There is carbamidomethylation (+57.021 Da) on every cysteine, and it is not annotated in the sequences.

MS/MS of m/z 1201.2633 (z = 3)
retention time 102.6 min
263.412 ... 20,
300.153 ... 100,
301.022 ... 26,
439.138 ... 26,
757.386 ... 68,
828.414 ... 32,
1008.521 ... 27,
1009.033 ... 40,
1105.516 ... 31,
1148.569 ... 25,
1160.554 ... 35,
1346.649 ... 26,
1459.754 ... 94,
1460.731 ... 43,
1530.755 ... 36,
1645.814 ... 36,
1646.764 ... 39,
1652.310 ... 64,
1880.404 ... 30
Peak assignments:
300.153	y3
757.386	b7
828.414	b8
1008.521	b19 2+
1105.516	b10
1346.649	b13
1459.754	b14
1645.814	b16
Call: TDRDGLVAYNAGLIADKLEALSAVQMTGQEGNPSP [60%] / something unlisted [40%]
Precursor neutral mass: 3600.768 Da

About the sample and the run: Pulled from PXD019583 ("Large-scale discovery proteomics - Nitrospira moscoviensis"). The sample analysed here came from Nitrospira moscoviensis. Sample details: run type: fraction series; strain: M-1; genome: NZ_CP011801.1; material: cells; medium: NOB mineral salts medium with nitrite; setting: membrane bioreactor, steady state; extract: soluble protein fraction, high pH reversed-phase fractionated; fraction: high pH fraction 7. Peptides were generated by digestion with trypsin. Mass spectrometer used: Q Exactive.